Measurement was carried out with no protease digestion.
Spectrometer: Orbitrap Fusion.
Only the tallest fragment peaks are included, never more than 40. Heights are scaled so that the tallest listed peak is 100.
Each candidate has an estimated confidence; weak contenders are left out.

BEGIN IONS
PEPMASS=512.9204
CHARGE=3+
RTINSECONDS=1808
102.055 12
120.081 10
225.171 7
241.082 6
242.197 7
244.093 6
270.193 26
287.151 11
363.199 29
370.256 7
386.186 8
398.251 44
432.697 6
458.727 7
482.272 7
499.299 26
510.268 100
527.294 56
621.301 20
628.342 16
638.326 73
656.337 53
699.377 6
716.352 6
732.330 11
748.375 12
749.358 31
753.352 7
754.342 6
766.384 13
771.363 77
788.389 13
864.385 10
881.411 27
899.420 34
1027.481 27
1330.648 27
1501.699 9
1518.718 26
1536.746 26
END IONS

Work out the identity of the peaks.
102.055 = imm. E; 120.081 = imm. F; 242.197 = a2; 244.093 = int. DQ; 270.193 = b2; 363.199 = y3; 370.256 = a3; 386.186 = b6^2; 398.251 = b3; 432.697 = y7-17^2; 499.299 = a4; 510.268 = y4; 527.294 = b4; 621.301 = y5-17; 628.342 = a5; 638.326 = y5; 656.337 = b5; 716.352 = b11^2; 748.375 = y6-18; 749.358 = y6-17; 753.352 = b6-18; 754.342 = b6-17; 766.384 = y6; 771.363 = b6; 864.385 = y7-17; 881.411 = y7; 899.420 = b7; 1027.481 = b8; 1330.648 = b10; 1536.746 = p

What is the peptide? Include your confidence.
RLQEEDQQFRTS (prob. 99%)

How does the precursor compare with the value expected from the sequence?
Referenced to the computed m/z of 512.9182, the error is +4.2 ppm.